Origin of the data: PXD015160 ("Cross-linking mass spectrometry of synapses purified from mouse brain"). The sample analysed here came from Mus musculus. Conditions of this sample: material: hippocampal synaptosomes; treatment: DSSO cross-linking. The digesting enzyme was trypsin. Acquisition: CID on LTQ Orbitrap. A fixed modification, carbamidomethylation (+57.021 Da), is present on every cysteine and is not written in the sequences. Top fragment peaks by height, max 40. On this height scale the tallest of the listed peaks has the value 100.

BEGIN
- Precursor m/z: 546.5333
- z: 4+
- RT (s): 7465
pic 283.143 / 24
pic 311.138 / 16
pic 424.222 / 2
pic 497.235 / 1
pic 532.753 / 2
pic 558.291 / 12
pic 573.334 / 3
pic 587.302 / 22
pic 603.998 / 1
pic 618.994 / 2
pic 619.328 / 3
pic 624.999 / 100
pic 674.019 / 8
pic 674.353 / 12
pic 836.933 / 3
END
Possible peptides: {"YFISPFGHGLRPVDVGFM[Oxidation]K": 0.45, "YFISPFGH[Oxidation]GLRPVDVGFMK": 0.05}
Assigned peaks (first sequence):
- 624.999: y17^3+
- 283.143: a2
- 587.302: y16^3+
- 311.138: b2
- 674.353: y18^3+ iso1
- 558.291: y15^3+
- 674.019: y18^3+
- 836.933: y15^2+
- 424.222: b3